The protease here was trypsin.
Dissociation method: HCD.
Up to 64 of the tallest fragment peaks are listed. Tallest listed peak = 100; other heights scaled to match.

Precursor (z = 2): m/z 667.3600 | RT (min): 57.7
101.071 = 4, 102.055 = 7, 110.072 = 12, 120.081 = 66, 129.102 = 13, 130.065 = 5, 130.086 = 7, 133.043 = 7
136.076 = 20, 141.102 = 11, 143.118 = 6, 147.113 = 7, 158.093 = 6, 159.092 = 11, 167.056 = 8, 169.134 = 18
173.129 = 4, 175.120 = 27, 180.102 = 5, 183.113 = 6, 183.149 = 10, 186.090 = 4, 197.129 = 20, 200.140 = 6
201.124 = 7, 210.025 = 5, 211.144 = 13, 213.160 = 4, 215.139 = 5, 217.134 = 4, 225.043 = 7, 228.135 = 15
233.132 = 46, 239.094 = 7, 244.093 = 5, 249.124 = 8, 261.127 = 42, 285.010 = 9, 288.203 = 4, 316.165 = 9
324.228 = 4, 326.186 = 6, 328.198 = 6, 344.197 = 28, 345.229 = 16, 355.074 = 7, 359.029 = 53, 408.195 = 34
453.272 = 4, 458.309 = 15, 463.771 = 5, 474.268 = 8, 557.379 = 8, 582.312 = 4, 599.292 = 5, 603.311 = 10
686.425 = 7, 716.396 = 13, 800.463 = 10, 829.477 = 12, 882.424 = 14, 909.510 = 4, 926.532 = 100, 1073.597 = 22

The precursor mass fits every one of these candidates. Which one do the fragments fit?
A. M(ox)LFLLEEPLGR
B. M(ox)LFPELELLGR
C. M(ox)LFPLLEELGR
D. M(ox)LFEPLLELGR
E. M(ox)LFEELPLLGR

Answer: C
Looking at matched b and y ions, we get 7 for A, 9 for B, 11 for C, 8 for D and 8 for E.

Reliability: 99%
Explained peaks:
| m/z | ion |
|---|---|
| 175.120 | y1 |
| 345.229 | y3 |
| 474.268 | y4 |
| 603.311 | y5 |
| 716.396 | y6 |
| 829.477 | y7 |
| 926.532 | y8 |
| 463.771 | y8^2+ |
| 1073.597 | y9 |
| 261.127 | b2 |
| 408.195 | b3 |
| 158.093 | y1-NH3 |
| 328.198 | y3-NH3 |
| 909.510 | y8-NH3 |
| 197.129 | b2-CH4SO |
| 344.197 | b3-CH4SO |
| 233.132 | a2 |
| 183.149 | PL-CO internal |
| 211.144 | PL internal |
| 324.228 | PLL internal |
| 453.272 | PLLE internal |
| 582.312 | PLLEE internal |
| 102.055 | E immonium |
| 120.081 | F immonium |